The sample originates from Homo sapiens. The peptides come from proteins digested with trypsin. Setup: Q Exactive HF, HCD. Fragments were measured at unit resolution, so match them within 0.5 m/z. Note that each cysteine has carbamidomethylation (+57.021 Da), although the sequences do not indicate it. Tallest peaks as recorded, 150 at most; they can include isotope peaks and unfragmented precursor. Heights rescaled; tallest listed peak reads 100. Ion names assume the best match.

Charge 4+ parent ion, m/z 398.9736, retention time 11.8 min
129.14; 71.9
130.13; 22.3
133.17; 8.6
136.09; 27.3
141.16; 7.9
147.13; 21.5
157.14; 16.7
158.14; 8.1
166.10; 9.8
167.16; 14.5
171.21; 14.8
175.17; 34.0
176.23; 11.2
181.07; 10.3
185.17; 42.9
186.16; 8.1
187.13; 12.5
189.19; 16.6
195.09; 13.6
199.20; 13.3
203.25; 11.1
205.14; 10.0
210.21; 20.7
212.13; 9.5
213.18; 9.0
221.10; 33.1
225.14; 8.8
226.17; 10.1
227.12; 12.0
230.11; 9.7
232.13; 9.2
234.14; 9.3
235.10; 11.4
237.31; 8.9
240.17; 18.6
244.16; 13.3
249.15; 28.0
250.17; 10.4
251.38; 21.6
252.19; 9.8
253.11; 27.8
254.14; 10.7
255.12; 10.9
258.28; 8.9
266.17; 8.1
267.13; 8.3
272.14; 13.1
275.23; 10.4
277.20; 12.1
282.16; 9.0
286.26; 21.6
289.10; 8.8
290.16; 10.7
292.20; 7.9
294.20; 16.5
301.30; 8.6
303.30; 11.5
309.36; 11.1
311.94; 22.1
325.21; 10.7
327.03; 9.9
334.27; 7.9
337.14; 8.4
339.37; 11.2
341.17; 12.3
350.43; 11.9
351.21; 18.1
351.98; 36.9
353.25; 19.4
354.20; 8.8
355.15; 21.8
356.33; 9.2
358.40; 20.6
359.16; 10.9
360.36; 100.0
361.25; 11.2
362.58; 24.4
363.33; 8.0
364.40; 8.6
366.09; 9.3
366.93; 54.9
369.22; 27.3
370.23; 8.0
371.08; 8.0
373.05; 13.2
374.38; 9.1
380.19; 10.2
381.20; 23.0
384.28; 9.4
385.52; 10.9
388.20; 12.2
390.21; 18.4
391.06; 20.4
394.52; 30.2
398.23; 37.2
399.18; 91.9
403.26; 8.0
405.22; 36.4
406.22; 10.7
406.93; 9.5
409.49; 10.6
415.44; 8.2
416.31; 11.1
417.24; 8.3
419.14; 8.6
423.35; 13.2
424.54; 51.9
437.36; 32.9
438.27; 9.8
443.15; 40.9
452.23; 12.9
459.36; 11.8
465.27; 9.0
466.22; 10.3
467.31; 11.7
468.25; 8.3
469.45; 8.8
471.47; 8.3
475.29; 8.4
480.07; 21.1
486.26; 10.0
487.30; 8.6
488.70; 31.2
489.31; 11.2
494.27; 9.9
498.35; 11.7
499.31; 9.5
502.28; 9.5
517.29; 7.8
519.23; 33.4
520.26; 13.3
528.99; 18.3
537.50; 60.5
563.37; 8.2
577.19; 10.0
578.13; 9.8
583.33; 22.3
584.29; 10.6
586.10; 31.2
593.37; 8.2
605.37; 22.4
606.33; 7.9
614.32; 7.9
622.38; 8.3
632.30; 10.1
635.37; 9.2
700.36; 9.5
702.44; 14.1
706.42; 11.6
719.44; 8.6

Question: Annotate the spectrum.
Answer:
175.17 y1+
185.17 y3++
267.13 b2+
272.14 y2+
292.20 b7+++
360.36 y6++
369.22 y3+
370.23 y3+ isotope
394.52 parent-H2O++++
405.22 b3-H2O+
406.22 b3-H2O+ isotope
424.54 y7++
443.15 y11+++
488.70 y8++ or y12+++
537.50 y9++
586.10 y10++
622.38 y5+
719.44 y6+

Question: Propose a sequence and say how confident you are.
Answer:
- EHRPPEKPPRPPR, probability 99%